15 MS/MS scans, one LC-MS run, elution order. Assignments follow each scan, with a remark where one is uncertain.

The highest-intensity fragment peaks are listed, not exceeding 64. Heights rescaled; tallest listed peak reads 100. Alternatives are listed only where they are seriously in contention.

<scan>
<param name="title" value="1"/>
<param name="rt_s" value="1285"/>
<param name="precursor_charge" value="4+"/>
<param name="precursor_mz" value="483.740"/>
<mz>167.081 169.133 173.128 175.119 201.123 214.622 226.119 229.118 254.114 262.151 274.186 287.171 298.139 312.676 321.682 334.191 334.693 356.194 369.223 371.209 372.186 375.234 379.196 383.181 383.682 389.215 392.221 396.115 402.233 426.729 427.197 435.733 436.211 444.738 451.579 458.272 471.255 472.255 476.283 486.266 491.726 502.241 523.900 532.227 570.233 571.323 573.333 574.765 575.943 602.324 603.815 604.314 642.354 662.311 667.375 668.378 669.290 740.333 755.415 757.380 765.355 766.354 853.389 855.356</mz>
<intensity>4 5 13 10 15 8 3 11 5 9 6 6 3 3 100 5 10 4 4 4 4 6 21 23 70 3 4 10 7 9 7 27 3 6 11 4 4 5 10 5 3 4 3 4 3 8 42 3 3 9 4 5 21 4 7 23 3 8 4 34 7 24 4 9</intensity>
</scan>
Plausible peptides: unassigned

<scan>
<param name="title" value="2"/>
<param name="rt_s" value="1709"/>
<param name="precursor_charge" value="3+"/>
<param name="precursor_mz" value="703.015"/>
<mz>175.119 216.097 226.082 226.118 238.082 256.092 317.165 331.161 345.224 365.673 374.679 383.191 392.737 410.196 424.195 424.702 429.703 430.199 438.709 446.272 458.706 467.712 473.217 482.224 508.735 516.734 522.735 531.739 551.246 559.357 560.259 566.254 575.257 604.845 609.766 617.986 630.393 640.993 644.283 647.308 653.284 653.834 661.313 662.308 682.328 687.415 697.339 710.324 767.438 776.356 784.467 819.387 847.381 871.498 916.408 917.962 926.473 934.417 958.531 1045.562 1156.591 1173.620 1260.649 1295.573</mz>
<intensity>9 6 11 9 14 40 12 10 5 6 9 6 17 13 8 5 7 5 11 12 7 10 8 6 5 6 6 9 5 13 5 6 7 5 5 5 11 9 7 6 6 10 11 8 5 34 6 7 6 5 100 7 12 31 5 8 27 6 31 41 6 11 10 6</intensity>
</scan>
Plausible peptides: {"DAS[-18.0106]PGRGSHSQSSSPGALTLGR": "75%", "D[-18.0106]ASPGRGSHSQSSSPGALTLGR": "10%"}
Peak assignments (top candidate): 175.12 y1 | 216.10 internal SQ | 226.12 internal PGA | 238.08 b3-H2O | 256.09 b3 | 345.22 y3 | 392.74 y8^2 | 424.20 b9^2 | 446.27 y4 | 458.71 b10-H2O^2 | 467.71 b10^2 | 522.74 b11-H2O^2 | 531.74 b11^2 | 559.36 y5 | 566.25 b12-H2O^2 | 575.26 b12^2 | 609.77 b13-H2O^2 | 617.99 y19^3 | 630.39 y6 | 640.99 y20^3 | 653.28 b14-H2O^2 | 682.33 a8 | 687.42 y7 | 697.34 prec-NH3^3 | 710.32 b8 | 767.44 y8-NH3 | 784.47 y8 | 819.39 a9 | 847.38 b9 | 871.50 y9 | 916.41 b10-H2O | 917.96 y19-NH3^2 | 926.47 y19^2 | 934.42 b10 | 958.53 y10 | 1045.56 y11 | 1156.59 y12-NH3 | 1173.62 y12 | 1260.65 y13

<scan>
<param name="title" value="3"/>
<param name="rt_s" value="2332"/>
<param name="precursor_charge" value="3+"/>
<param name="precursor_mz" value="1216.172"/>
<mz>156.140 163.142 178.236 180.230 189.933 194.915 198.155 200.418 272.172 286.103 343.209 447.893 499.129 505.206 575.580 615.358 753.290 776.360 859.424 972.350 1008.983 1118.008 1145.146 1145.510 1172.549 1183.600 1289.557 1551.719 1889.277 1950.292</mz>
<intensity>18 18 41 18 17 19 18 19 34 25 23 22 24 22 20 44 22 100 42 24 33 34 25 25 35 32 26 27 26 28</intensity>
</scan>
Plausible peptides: {"TDSFSNTASS[+79.9663]PDATS[+79.9663]PTGPLPSDQHQEDSGKAPR with an M+1 precursor": "10%", "TDS[+79.9663]FSNTASSPDATS[+79.9663]PTGPLPSDQHQEDSGKAPR with an M+1 precursor": "10%", "TDS[+79.9663]FSNTASS[+79.9663]PDATSPTGPLPSDQHQEDSGKAPR with an M+1 precursor": "5%"}
Peak assignments (top candidate): 272.17 y2 | 286.10 b3-H2O | 343.21 y3 | 615.36 y6 | 776.36 y14^2 | 859.42 y8 | 1008.98 y19^2 | 1551.72 y14

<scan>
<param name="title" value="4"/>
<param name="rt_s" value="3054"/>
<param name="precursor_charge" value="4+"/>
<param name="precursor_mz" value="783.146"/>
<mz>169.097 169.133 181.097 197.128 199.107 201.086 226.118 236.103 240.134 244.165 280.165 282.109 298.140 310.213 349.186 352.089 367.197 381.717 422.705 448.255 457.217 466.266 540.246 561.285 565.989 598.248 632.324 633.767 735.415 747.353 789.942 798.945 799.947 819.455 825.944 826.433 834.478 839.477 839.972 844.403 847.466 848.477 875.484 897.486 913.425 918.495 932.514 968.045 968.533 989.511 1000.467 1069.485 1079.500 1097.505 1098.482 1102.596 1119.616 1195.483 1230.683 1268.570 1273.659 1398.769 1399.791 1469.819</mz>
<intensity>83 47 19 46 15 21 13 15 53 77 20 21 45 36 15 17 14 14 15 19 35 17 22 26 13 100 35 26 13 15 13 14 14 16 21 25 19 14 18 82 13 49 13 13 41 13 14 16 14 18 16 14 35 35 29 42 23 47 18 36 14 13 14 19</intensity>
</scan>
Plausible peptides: {"PVLLNNHSNLKPAPTVPAAPSS[+79.9663]PDATSEPK": "98%"}
Theoretical neutral mass: 3128.5543 Da | Residues whose order the peaks leave open: P1-V2, L4-S8, P12-A13, P14-T15, P17-A18, P20-S22, T26-E28, P29-K30
Peak assignments: 169.10 internal PA | 169.13 a2 | 181.10 internal PT-H2O | 197.13 b2 | 199.11 internal PT | 240.13 internal PAA | 244.17 y2 | 310.21 b3 | 352.09 internal PSS[+79.9663] | 367.20 internal PAPT | 422.71 y8^2 | 457.22 y9-H3PO4^2 | 466.27 internal PAPTV | 561.29 y5 | 565.99 b16^3 | 598.25 y11^2 | 632.32 y6 | 633.77 y12^2 | 747.35 y7 | 789.94 b15-H2O^2 | 798.95 b15^2 | 839.48 b16-H2O^2 | 839.97 b16-NH3^2 | 844.40 y8 | 848.48 b16^2 | 875.48 b8 | 913.43 y9-H3PO4 | 932.51 b18^2 | 968.05 b19^2 | 989.51 b9 | 1000.47 y10-H3PO4 | 1097.51 y11-H3PO4 | 1102.60 b10 | 1195.48 y11 | 1230.68 b11 | 1398.77 b13

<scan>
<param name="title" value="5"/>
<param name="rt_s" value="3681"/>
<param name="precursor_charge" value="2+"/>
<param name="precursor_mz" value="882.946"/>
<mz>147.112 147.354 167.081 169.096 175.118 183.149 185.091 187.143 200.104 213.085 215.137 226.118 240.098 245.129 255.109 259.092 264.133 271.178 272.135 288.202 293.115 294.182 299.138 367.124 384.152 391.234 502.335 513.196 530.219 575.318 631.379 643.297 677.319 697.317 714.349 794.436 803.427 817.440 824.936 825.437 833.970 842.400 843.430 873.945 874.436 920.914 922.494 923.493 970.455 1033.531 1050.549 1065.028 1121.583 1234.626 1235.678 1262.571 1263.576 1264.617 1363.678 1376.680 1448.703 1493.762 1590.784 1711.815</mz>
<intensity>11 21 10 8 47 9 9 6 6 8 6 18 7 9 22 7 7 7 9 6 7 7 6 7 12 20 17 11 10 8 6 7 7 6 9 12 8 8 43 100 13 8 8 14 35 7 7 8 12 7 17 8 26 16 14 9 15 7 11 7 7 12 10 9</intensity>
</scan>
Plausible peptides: {"DREELAQQYETILR with an M+1 precursor": "90%"}
Theoretical neutral mass: 1762.8850 Da | Residues whose order the peaks leave open: T11-I12
Peak assignments: 175.12 y1 | 255.11 b2-NH3 | 271.18 y2-NH3 | 272.14 b2 | 288.20 y2 | 384.15 b3-NH3 | 502.34 y4 | 513.20 b4-NH3 | 530.22 b4 | 631.38 y5 | 643.30 b5 | 697.32 b6-NH3 | 714.35 b6 | 794.44 y6 | 824.94 y13^2 | 825.44 y13^2 isotope | 842.40 b7 | 873.95 prec-NH3^2 | 922.49 y7 | 923.49 y7 isotope | 970.46 b8 | 1033.53 y8-NH3 | 1050.55 y8 | 1121.58 y9 | 1262.57 b10 | 1263.58 b10 isotope

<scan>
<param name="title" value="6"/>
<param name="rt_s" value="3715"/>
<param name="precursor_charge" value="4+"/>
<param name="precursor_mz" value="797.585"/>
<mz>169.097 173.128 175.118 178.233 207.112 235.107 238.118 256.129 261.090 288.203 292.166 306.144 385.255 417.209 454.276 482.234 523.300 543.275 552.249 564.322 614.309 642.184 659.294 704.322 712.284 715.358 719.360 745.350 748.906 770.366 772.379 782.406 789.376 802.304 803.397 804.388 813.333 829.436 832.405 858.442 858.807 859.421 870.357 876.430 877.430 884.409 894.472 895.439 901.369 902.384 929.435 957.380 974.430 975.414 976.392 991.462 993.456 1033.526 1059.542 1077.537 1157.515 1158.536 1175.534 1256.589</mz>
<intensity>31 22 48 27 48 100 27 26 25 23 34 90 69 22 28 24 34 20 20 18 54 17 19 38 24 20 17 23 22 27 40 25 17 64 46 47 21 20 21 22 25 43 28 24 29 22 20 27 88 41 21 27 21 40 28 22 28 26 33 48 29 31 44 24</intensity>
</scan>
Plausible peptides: {"KYS[+79.9663]DVEVPASVTGHSFASDGDSGTC[+57.0215]S[+79.9663]PLR with an M+1 precursor": "90%"}
Theoretical neutral mass: 3185.3050 Da | Residues whose order the peaks leave open: K1-Y2, S3-E6, P8-D21
Peak assignments: 175.12 y1 | 238.12 internal PAS-H2O | 256.13 internal PAS | 288.20 y2 | 292.17 b2 | 306.14 internal SFA | 385.26 y3 | 454.28 y4-H3PO4 | 552.25 y4 | 614.31 y5-H3PO4 | 704.32 b6-H3PO4 | 712.28 y5 | 715.36 y6-H3PO4 | 770.37 b15-H3PO4^2 | 772.38 y7-H3PO4 | 802.30 b6 | 803.40 b7-H3PO4 | 813.33 y6 | 870.36 y7 | 901.37 b7 | 957.38 y8 | 974.43 y9-H3PO4

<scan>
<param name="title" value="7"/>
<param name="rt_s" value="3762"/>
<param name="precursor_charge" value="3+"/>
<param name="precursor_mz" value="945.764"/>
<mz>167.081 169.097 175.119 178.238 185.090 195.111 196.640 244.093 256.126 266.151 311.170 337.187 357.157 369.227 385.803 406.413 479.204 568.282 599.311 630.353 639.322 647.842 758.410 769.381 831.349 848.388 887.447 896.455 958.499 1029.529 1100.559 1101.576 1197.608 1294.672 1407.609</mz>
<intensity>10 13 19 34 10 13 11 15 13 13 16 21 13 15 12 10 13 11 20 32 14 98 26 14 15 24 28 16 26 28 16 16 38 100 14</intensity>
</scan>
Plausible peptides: {"QMHVS[+79.9663]SVDYGNELPPAAAEQPTSIGR with an M+1 precursor": "35%", "QMHVSS[+79.9663]VDYGNELPPAAAEQPTSIGR with an M+1 precursor": "30%", "QMHVSSVDY[+79.9663]GNELPPAAAEQPTSIGR with an M+1 precursor": "20%"}
Peak assignments (top candidate): 169.10 internal PA | 175.12 y1 | 195.11 internal PP | 244.09 internal NE | 266.15 internal PPA | 311.17 internal PAAA | 337.19 internal PPAA | 479.20 b4-NH3 | 599.31 y12^2 | 630.35 y6 | 639.32 y13-NH3^2 | 647.84 y13^2 | 758.41 y7 | 887.45 y8 | 958.50 y9 | 1029.53 y10 | 1100.56 y11 | 1197.61 y12 | 1294.67 y13

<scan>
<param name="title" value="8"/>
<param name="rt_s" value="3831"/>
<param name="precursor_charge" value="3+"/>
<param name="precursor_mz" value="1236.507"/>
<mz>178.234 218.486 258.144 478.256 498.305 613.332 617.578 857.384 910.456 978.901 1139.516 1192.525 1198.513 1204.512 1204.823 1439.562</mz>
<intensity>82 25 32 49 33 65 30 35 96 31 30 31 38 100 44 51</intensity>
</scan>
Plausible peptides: {"RLLDDIS[+79.9663]N[+0.9840]GYDDTEDGGHTLGDC[+57.0215]SYSYETTEK": "35%", "RLLDDIS[+79.9663]NGYDDTEDGGHTLGDC[+57.0215]SYSYETTEK with an M+1 precursor": "10%", "RLLDDISNGYDDT[+79.9663]EDGGHTLGDC[+57.0215]SYSYETTEK with an M+1 precursor": "5%"}
Peak assignments (top candidate): 258.14 y2-H2O | 478.26 y4 | 498.31 b4 | 613.33 b5 | 857.38 y7 | 910.46 b8-H3PO4 | 978.90 b18-H3PO4^2 | 1439.56 y12

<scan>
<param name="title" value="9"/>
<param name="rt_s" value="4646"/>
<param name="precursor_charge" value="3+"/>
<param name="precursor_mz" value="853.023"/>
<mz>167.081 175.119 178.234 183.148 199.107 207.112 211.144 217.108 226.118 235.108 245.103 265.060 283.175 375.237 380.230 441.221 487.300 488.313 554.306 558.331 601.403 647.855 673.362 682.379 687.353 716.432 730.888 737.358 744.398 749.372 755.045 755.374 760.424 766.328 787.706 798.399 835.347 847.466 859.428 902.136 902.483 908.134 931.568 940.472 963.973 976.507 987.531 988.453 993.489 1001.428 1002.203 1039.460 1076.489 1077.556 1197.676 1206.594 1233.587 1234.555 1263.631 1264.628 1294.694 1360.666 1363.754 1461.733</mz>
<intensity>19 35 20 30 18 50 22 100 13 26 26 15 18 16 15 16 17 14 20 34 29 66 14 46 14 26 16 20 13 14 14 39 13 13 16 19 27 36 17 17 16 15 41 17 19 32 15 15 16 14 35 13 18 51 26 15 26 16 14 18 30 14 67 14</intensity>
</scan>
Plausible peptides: {"SRQS[+79.9663]LNS[+79.9663]PS[+79.9663]PGETEMDLLVTR": "50%", "S[+79.9663]RQSLNS[+79.9663]PS[+79.9663]PGETEMDLLVTR": "45%"}
Peak assignments (top candidate): 175.12 y1 | 375.24 y3 | 441.22 b4-H3PO4 | 488.31 y4 | 554.31 b5-H3PO4 | 601.40 y5 | 716.43 y6 | 766.33 b6 | 835.35 b7-H3PO4 | 847.47 y7 | 976.51 y8 | 1001.43 y17-NH3^2 | 1077.56 y9 | 1206.59 y10 | 1263.63 y11 | 1264.63 y11 isotope | 1360.67 y12

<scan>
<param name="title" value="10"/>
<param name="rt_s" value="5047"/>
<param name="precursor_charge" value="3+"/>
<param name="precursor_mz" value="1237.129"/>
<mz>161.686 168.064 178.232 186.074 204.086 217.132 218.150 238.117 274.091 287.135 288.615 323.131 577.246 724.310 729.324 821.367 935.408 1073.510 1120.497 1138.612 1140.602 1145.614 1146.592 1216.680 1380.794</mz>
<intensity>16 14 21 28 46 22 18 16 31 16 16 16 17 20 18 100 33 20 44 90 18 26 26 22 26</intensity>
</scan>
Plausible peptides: {"GQTYATEWS[+79.9663]DDES[+79.9663]GNPFGGNEANGGANPFEDDAK with an M+2 precursor": "10%", "GQTYAT[+79.9663]EWS[+79.9663]DDESGNPFGGNEANGGANPFEDDAK with an M+2 precursor": "10%", "GQTYAT[+79.9663]EWSDDES[+79.9663]GNPFGGNEANGGANPFEDDAK with an M+2 precursor": "10%", "GQTY[+79.9663]AT[+79.9663]EWSDDESGNPFGGNEAN[+0.9840]GGANPFEDDAK with an M+1 precursor": "5%"}
Peak assignments (top candidate): 218.15 y2 | 287.14 b3 | 577.25 y5 | 724.31 y6 | 821.37 y7 | 935.41 y8 | 1120.50 y11

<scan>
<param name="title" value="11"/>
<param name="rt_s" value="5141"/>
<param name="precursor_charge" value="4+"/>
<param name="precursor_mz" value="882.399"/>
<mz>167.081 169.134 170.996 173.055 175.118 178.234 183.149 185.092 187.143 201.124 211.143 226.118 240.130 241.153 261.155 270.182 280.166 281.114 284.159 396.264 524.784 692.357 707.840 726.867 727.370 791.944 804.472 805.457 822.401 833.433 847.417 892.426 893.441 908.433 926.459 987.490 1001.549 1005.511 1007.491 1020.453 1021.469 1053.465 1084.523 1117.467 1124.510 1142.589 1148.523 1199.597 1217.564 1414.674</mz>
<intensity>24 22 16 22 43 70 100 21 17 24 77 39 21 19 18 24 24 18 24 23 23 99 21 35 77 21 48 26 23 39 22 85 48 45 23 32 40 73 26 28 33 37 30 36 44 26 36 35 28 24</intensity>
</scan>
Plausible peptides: {"AS[+79.9663]PLYATYKADSFSEGDDLSQGHLAEPC[+57.0215]FLR with an M+1 precursor": "45%", "ASPLYATY[+79.9663]KADSFSEGDDLSQGHLAEPC[+57.0215]FLR with an M+1 precursor": "10%", "ASPLYATYKADSFS[+79.9663]EGDDLSQGHLAEPC[+57.0215]FLR with an M+1 precursor": "10%", "ASPLYATYKADS[+79.9663]FSEGDDLSQGHLAEPC[+57.0215]FLR with an M+1 precursor": "10%"}
Peak assignments (top candidate): 175.12 y1 | 524.78 b10-H3PO4^2 | 692.36 y5 | 707.84 y12^2 | 892.43 y7 | 987.49 y8-H2O | 1005.51 y8 | 1124.51 y20-NH3^2 | 1142.59 y9 | 1199.60 y10 | 1414.67 y12

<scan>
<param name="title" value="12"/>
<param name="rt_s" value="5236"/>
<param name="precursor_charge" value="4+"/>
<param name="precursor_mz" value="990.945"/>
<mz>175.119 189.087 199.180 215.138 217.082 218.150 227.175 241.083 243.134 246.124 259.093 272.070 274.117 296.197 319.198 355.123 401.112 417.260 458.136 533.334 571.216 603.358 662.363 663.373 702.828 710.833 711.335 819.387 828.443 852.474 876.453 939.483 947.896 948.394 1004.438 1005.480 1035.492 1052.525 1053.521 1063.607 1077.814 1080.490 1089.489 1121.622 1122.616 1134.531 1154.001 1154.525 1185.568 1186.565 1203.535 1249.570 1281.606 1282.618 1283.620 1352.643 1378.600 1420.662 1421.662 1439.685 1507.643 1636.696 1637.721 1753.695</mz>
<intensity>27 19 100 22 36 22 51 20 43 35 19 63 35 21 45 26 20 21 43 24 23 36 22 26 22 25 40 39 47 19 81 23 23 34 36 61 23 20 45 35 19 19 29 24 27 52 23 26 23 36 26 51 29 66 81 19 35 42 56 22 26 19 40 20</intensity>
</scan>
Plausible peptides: {"QC[+57.0215]EGITS[+79.9663]PEGSKSIVEGIIEEEEEDEEGSESVNKR with an M+1 precursor": "65%", "QC[+57.0215]EGIT[+79.9663]SPEGSKSIVEGIIEEEEEDEEGSESVNKR with an M+1 precursor": "10%", "Q[+0.9840]C[+57.0215]EGITS[+79.9663]PEGSKSIVEGIIEEEEEDEEGSESVNKR": "5%"}
Peak assignments (top candidate): 175.12 y1 | 272.07 b2-NH3 | 401.11 b3-NH3 | 417.26 y3 | 458.14 b4-NH3 | 571.22 b5-NH3 | 603.36 y5 | 876.45 y8 | 947.90 y16^2 | 948.39 y16^2 isotope | 1004.44 y17^2 | 1005.48 y9 | 1035.49 y28^3 | 1080.49 y19-H2O^2 | 1089.49 y19^2 | 1134.53 y10 | 1154.00 y20^2 | 1203.54 y21^2 | 1249.57 y11 | 1378.60 y12 | 1439.69 y26^2 | 1507.64 y13 | 1636.70 y14

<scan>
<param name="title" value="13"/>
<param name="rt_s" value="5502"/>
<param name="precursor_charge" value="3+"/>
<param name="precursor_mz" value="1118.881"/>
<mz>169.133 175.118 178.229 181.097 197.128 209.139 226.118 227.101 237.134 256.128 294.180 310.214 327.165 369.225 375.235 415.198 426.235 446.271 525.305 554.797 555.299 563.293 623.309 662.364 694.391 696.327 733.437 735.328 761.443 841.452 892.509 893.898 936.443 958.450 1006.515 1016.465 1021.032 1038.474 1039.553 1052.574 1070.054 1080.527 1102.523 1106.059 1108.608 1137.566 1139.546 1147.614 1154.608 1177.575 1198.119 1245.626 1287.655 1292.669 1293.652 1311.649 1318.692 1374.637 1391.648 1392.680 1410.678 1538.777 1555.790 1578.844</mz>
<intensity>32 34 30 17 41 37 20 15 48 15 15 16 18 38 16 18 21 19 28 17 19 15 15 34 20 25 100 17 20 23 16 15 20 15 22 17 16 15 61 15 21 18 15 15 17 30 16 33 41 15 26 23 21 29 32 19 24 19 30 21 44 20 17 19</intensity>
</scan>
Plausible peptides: {"HVPASAVVSSAMNS[+79.9663]APVLGTSPSSPTFTFALSR with an M+1 precursor": "45%", "HVPASAVVSSAMNSAPVLGTSPSS[+79.9663]PTFTFALSR with an M+1 precursor": "25%"}
Peak assignments (top candidate): 175.12 y1 | 209.14 a2 | 237.13 b2 | 256.13 internal PAS | 310.21 internal PVL | 327.17 internal PASA | 375.24 y3 | 426.24 internal PASAV | 446.27 y4 | 525.31 internal PASAVV | 554.80 y10-H2O^2 | 555.30 y10-H2O^2 isotope | 563.29 b6 | 662.36 b7 | 694.39 y6 | 696.33 b15-H3PO4^2 | 733.44 a8 | 761.44 b8 | 841.45 y7 | 1006.52 b11 | 1039.55 y9 | 1137.57 b12 | 1292.67 y12-H2O | 1293.65 y12-NH3 | 1391.65 b15-H3PO4 | 1555.79 y15

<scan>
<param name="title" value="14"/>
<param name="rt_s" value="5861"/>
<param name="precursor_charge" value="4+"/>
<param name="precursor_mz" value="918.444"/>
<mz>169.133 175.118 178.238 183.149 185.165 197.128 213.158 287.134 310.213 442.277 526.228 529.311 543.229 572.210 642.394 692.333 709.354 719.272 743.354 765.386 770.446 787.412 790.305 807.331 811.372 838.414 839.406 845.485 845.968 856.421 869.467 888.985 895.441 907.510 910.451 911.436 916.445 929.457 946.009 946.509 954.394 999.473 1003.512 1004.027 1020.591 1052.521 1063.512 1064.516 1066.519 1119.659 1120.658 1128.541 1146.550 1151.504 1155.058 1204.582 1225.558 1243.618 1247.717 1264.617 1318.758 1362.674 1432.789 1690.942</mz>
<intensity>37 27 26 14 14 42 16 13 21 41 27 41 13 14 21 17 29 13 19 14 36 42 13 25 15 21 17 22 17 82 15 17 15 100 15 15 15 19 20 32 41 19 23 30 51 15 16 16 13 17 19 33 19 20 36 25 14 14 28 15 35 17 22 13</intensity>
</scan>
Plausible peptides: {"QLS[+79.9663]PTEAFPVLVGDMDNSGSLNAQVIHQLSPGLR": "75%", "QLSPT[+79.9663]EAFPVLVGDMDNSGSLNAQVIHQLSPGLR": "10%"}
Peak assignments (top candidate): 169.13 internal PV-CO | 175.12 y1 | 185.17 internal VL-CO | 197.13 internal PV | 213.16 internal VL | 310.21 internal PVL | 442.28 y4 | 529.31 y5 | 642.39 y6 | 709.35 b7-H3PO4 | 719.27 b6-NH3 | 770.45 y7 | 790.31 b7-NH3 | 807.33 b7 | 845.49 y16^2 | 856.42 b8-H3PO4 | 888.99 y17^2 | 907.51 y8 | 946.01 y18^2 | 946.51 y18^2 isotope | 954.39 b8 | 1003.51 y19^2 | 1020.59 y9 | 1052.52 b10-H3PO4 | 1119.66 y10 | 1120.66 y10 isotope | 1146.55 y22-NH3^2 | 1155.06 y22^2 | 1204.58 y23^2 | 1247.72 y11 | 1318.76 y12 | 1362.67 b12 | 1432.79 y13

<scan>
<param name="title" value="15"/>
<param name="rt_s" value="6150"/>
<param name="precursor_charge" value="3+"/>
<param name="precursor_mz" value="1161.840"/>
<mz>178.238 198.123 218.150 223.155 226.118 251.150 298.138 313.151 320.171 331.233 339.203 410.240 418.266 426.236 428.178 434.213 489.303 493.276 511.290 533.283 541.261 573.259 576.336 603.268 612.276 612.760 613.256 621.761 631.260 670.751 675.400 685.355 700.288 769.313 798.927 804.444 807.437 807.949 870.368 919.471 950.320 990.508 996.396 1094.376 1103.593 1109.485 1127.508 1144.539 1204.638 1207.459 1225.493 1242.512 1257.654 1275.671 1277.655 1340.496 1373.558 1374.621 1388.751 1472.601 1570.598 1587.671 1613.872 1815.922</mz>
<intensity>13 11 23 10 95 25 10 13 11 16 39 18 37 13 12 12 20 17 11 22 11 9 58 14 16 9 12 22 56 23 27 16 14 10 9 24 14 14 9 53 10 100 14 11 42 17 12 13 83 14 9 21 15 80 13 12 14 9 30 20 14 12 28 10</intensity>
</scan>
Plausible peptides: {"HLS[+79.9663]NVS[+79.9663]STGS[+79.9663]IDMVDSPQLATLADEVSASLAK": "25%", "HLS[+79.9663]NVSS[+79.9663]TGS[+79.9663]IDMVDSPQLATLADEVSASLAK": "20%", "HLS[+79.9663]NVS[+79.9663]S[+79.9663]TGSIDMVDSPQLATLADEVSASLAK": "20%", "HLS[+79.9663]NVSST[+79.9663]GS[+79.9663]IDMVDSPQLATLADEVSASLAK": "15%"}
Peak assignments (top candidate): 198.12 internal PQ-CO | 218.15 y2 | 223.16 a2 | 226.12 internal PQ | 251.15 b2 | 313.15 internal SPQ | 320.17 b3-H3PO4 | 331.23 y3 | 339.20 internal PQL | 410.24 internal PQLA | 418.27 y4 | 426.24 internal SPQL | 428.18 internal DSPQ | 434.21 b4-H3PO4 | 489.30 y5 | 511.29 internal PQLAT | 533.28 b5-H3PO4 | 576.34 y6 | 603.27 a5 | 631.26 b5 | 670.75 b12-H3PO4^2 | 675.40 y7 | 798.93 y16-NH3^2 | 804.44 y8 | 807.44 y16^2 | 919.47 y9 | 990.51 y10 | 1103.59 y11 | 1204.64 y12 | 1257.65 y13-H2O | 1275.67 y13 | 1340.50 b12-H3PO4 | 1388.75 y14 | 1570.60 b14-H3PO4 | 1613.87 y16 | 1815.92 y18

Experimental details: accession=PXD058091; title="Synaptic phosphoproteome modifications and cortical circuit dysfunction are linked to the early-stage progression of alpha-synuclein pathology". The biological source of the sample is Mus musculus. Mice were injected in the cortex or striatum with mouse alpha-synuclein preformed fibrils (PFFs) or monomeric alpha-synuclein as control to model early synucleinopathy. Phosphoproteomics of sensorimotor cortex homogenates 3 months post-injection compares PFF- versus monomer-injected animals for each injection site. Conditions of this sample: strain: C57; material: sensorimotor cortex homogenate; treatment: alpha-synuclein preformed fibrils; time: 3 months post-injection; extract: phosphopeptide enrichment (PolyMAC). Protease used: trypsin. Which instrument and fragmentation? Orbitrap Fusion Lumos and HCD.